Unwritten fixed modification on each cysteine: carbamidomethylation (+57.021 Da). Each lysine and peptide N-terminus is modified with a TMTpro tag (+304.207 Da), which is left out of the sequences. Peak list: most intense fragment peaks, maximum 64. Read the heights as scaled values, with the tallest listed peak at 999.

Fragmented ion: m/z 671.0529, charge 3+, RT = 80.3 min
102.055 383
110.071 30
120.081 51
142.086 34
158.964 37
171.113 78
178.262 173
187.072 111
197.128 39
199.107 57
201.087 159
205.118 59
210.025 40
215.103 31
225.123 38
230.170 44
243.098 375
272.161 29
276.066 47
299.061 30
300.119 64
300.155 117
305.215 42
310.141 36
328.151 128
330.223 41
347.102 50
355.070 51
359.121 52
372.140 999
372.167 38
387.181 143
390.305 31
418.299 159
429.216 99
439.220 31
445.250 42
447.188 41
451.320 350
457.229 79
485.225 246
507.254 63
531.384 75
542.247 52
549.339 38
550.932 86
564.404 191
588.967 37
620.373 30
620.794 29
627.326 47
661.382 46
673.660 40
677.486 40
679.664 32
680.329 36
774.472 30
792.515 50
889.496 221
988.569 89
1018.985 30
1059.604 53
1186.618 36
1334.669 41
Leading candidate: ILQDDVACDIIK 0.99
Mods: only the fixed ones; Chemical formula: C76[13C]14H153N17[15N]4O27S; Precursor mass error: +2.6 ppm; Bond coverage: 10 of 11; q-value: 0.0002; Taxon: Mus musculus; Precursor neutral mass: 2010.137 Da
Annotated peaks: 451.320 y1, 889.496 b5, 564.404 y2, 418.299 b1, 988.569 b6, 531.384 b2, 1059.604 b7, 359.121 int QDD, 792.515 y4, 347.102 int ACD, 305.215 intact tag, 1334.669 b9, 677.486 y3, 390.305 a1, 774.472 b4

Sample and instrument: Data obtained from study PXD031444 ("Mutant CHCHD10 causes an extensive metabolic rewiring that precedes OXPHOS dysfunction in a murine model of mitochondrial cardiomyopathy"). Derived from Mus musculus. Sample conditions: material: heart. For digestion, trypsin was used. Note that the data were acquired on Orbitrap Fusion Lumos with HCD fragmentation.